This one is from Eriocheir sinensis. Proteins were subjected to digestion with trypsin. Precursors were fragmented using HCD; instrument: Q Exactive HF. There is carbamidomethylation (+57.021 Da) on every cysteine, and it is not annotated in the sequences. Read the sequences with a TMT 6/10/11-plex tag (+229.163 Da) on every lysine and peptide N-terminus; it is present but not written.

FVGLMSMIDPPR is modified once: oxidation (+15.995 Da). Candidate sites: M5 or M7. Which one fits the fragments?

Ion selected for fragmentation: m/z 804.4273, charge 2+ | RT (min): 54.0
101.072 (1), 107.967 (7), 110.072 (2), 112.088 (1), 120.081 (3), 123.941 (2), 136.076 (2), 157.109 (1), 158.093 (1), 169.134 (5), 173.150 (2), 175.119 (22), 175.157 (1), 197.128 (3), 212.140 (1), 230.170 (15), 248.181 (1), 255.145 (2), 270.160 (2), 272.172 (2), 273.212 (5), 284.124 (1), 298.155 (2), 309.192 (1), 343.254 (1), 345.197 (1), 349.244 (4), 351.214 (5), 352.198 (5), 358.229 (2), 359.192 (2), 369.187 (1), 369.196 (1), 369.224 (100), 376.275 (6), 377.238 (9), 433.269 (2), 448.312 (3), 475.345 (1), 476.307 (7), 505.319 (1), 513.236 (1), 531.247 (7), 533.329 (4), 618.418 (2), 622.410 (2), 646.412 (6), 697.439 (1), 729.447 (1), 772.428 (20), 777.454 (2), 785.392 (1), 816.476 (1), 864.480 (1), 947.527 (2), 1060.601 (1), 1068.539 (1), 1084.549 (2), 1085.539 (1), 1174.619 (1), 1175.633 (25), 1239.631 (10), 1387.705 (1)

Supporting ion data: b5+ at 777.454 and b6+ at 864.480. Fit: M7, not M5. The modification sits at M7, so the peptide is FVGLMSM(ox)IDPPR.

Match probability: 98%
Explained peaks:
  112.088 Imm-R-NH3
  120.081 Imm-F
  157.109 y1-H2O+
  158.093 y1-NH3+
  175.119 y1+
  230.170 intact tag
  255.145 y2-NH3+
  272.172 y2+
  349.244 a1+
  351.214 y3-H2O+
  352.198 y3-NH3+
  369.224 y3+
  377.238 b1+
  448.312 a2+
  476.307 b2+
  533.329 b3+
  618.418 a4+
  646.412 b4+
  772.428 precursor-CH4SO++
  777.454 b5+
  864.480 b6+
  947.527 b7-CH4SO+
  1060.601 b8-CH4SO+
  1175.633 b9-CH4SO+
  1239.631 b9+